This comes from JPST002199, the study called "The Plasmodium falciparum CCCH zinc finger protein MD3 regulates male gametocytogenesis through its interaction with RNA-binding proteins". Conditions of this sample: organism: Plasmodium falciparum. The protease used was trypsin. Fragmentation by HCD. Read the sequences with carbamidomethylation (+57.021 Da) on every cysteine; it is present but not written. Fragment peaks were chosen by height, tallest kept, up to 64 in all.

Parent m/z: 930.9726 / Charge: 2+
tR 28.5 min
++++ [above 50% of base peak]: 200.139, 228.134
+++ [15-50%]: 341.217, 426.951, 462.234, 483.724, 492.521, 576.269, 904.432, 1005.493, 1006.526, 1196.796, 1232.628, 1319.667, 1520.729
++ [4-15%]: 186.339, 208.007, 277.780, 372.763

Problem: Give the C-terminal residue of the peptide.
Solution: The residue is lysine (K).

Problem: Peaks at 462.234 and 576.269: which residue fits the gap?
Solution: The step is 114.035; asparagine (N) has residue mass 114.043 and matches it.

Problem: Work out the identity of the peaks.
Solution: 462.234: y4, 576.269: y5, 904.432: y8, 1005.493: y9, 1232.628: y11, 1319.667: y12, 1520.729: y14, 228.134: b2, 341.217: b3, 200.139: a2

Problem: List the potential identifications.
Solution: NLINSSNITTNLNNNSK
Reliability: 0.99
Alternatives: none

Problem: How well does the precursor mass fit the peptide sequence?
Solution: With a calculated m/z of 930.9741, the error comes to -1.6 ppm.

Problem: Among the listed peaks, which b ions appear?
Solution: b2 and b3.

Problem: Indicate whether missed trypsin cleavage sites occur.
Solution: Missed sites: 0.

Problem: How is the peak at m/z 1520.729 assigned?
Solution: Ion: y14. m/z: 1520.729. Corresponds to the last 14 residues (NSSNITTNLNNNSK), charge 1+.